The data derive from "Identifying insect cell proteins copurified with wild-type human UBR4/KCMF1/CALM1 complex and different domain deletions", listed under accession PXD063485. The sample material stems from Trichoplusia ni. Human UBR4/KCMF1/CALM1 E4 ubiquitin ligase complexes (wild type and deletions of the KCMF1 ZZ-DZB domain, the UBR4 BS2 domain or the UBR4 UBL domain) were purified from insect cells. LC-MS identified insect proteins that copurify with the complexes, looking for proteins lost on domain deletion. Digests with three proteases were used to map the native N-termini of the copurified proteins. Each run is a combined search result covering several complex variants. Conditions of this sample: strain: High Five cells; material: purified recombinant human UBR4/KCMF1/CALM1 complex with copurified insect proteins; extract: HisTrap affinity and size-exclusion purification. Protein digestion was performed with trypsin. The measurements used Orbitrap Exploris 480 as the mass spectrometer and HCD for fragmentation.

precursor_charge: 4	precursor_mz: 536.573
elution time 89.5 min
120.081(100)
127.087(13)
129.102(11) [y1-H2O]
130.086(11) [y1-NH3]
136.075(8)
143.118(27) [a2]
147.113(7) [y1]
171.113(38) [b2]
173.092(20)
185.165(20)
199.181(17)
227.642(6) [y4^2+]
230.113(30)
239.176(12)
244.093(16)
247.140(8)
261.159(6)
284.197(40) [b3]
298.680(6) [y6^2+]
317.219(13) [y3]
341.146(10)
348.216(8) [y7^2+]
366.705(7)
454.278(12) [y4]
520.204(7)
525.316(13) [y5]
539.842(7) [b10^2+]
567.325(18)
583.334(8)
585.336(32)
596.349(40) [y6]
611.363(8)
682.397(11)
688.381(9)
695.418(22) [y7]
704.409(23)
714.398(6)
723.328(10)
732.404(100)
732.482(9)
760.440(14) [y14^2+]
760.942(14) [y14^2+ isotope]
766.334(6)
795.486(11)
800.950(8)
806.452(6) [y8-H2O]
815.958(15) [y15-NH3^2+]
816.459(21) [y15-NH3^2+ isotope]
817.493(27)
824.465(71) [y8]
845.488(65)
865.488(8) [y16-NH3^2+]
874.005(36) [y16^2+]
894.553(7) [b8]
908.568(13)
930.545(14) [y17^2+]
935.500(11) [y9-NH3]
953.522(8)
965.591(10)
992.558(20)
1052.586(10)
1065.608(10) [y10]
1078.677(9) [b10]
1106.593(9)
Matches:
- IGLLVQNRIALQEVAAHGLK [99%]
Mods: none
Calculated mass: 2142.2637 Da
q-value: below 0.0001
Protein's organism: Trichoplusia ni
Stretches of unproven order: I1-G2, V5-Q6, N7-R8, I9-A10, L11-Q12, G18-L19